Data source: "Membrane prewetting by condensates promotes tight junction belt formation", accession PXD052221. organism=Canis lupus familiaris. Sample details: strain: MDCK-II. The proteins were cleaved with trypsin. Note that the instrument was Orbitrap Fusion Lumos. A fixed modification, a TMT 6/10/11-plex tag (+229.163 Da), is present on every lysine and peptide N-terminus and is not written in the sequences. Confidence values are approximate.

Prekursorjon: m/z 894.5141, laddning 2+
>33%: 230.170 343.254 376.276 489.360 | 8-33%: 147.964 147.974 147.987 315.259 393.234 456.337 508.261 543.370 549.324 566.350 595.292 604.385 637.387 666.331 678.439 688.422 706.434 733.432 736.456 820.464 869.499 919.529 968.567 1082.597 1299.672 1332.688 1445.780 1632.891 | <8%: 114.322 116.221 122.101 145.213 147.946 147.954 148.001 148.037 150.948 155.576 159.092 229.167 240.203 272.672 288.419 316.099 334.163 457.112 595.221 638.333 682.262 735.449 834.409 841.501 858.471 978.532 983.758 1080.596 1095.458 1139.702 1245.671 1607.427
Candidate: IISYYVSEDLK (99%)
Mods: only the fixed ones | Formula: C78[13C]8H136N14[15N]2O24 | Calculated mass: 1787.0122 Da | Share of listed intensity explained: 57% | Bonds covered: 10 of 10 | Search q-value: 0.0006 | Protein match: Switch-associated protein 70 (SWAP70, A0A8C0MEP0) | Residues: 238-248 | Taxon: Canis lupus | Termini: one end was not made by the enzyme
Labelled peaks: {"cleaved tag": 230.170, "a1": 315.259, "b1": 343.254, "y1": 376.276, "b2": 456.337, "y2": 489.360, "b3": 543.370, "y3": 604.385, "a4": 678.439, "b4-H2O": 688.422, "b4": 706.434, "y4": 733.432, "y5": 820.464, "a5": 841.501, "b5": 869.499, "y6": 919.529, "b6": 968.567, "y7": 1082.597, "b9": 1299.672, "y9": 1332.688, "y10": 1445.780}